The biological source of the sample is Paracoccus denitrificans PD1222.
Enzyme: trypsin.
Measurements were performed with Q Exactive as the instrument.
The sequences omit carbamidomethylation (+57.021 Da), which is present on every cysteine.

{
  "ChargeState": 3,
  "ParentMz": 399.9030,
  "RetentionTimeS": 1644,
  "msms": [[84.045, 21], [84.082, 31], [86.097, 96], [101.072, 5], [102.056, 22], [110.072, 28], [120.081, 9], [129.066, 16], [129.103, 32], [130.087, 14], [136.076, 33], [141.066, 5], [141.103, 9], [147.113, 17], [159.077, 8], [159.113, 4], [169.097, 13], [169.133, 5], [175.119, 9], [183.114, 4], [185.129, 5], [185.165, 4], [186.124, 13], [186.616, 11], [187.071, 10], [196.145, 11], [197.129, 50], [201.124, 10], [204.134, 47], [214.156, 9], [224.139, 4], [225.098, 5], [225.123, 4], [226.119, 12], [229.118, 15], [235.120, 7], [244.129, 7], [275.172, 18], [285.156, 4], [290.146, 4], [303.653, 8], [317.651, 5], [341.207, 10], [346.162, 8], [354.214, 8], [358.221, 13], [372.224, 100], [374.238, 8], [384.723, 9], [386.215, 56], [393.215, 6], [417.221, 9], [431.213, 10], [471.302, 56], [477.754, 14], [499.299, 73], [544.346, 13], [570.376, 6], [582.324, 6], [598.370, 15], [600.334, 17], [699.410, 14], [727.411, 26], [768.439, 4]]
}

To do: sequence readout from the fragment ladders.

The precursor's neutral mass is 1196.687 Da, given m/z 399.9030 and charge 3+.

y series from the C-terminal end, starting value H2O + H+ (19.018):
y1 147.113: +128.095 = K
y2 204.134: +57.021 = G
y3 275.172: +71.038 = A
y4 372.224: +97.052 = P
y6 600.334: +228.110 = a gap that could be D + L/I, or E + V, or M + P
y7 699.410: +99.076 = V
From the last y ion up to MH+: 498.28 = a stretch that the mass alone does not identify

b series, N-terminal residue first, counted from a proton (1.007):
b(n) 386.215: +385.208 = a stretch that the mass alone does not identify
b(n) 499.299: +113.084 = L/I
b(n) 598.370: +99.071 = V
b(n) 727.411: +129.041 = E

Between the cleavages of b 727.411 and y 372.224, by the precursor mass: 99.07 = V

Sequence with mass gaps: [385.208 Da]LVEVPAGK. L stands for leucine or isoleucine, which have the same mass.

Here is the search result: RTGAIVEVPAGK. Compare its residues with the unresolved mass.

385.208: RTGA, 385.207 by calculation
Total: 1196.688 Da calculated, 1196.687 Da from the precursor.

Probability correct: 99%
Explained peaks: 84.045 E-H2O immonium, 84.082 K-NH3 immonium, 86.097 L/I immonium, 101.072 internal-GA-CO, 102.056 E immonium, 129.066 internal-GA, 129.103 y1-H2O+, 130.087 y1-NH3+, 141.066 internal-TG-H2O, 141.103 internal-PA-CO, 147.113 y1+, 159.077 internal-TG, 169.097 internal-PA, 169.133 internal-VP-CO, 185.129 internal-AI, 186.124 y2-H2O+, 186.616 y4++, 197.129 internal-VP, 201.124 internal-VE-CO, 204.134 y2+, 226.119 internal-PAG, 229.118 internal-VE, 275.172 y3+, 354.214 y4-H2O+, 358.221 a4+, 372.224 y4+, 386.215 b4+, 471.302 a5+, 499.299 b5+, 570.376 a6+, 582.324 y6-H2O+, 598.370 b6+, 600.334 y6+, 699.410 y7+, 727.411 b7+